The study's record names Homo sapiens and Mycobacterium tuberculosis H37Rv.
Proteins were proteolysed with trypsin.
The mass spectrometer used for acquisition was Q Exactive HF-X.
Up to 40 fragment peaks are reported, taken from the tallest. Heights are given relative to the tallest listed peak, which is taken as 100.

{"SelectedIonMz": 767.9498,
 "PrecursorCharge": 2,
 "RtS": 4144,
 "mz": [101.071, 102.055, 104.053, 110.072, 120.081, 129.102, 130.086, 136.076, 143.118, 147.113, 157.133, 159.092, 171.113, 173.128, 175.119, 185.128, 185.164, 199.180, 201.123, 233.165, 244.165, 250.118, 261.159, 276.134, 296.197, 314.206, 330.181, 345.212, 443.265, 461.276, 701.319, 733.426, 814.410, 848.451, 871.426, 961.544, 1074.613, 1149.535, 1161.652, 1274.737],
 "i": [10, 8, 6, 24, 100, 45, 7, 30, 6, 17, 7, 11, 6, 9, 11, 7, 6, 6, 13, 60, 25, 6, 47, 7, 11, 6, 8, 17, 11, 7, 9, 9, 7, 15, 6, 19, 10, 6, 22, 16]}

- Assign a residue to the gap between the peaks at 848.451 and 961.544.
  Gap of 113.093 observed, consistent with residue mass 113.084 for leucine or isoleucine (L/I).

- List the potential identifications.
  LFLSLLDFQITPK
Certainty: confident, 99%
Also possible: none found

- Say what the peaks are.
  - imm F, 120.081
- a2, 233.165
- b2, 261.159
- y1-H2O, 129.102
- y2, 244.165
- y10, 1161.652
- y8, 961.544
- y1, 147.113
- y3, 345.212
- y11, 1274.737
- y7, 848.451
- int(LS), 201.123
- int(LSL-H2O), 296.197
- b4-H2O, 443.265
- imm Q, 101.071
- y9, 1074.613
- int(LS-CO), 173.128
- y6, 733.426
- y1-NH3, 130.086
- int(FQ), 276.134
- b4, 461.276
- int(LSL), 314.206

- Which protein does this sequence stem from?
  Cholesteryl ester transfer protein (CETP, P11597, Homo sapiens), residues 397 to 409.